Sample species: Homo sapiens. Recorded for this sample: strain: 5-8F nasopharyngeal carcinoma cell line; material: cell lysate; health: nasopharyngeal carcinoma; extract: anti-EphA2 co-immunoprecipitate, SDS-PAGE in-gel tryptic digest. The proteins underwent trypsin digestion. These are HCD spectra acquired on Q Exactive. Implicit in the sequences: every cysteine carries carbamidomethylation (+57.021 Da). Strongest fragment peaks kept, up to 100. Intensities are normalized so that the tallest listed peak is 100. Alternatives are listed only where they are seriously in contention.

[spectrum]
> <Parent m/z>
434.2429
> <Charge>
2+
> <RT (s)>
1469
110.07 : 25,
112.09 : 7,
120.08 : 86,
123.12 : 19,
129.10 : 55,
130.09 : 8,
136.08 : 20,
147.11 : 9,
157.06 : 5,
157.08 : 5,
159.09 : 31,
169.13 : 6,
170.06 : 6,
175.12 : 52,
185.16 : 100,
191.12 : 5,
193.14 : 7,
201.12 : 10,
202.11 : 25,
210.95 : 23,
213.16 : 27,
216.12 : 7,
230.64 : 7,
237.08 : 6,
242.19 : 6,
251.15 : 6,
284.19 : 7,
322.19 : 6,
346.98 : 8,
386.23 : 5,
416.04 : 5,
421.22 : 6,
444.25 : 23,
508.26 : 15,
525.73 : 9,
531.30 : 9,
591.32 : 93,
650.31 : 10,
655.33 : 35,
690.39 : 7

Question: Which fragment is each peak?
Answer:
112.09: Imm-R-17
120.08: Imm-F
175.12: y1
185.16: a2
213.16: b2
421.22: y3
444.25: y4-64
508.26: y4
591.32: y5-64
655.33: y5

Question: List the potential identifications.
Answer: LVFSVM[+15.9949]R
ID confidence: good, 95%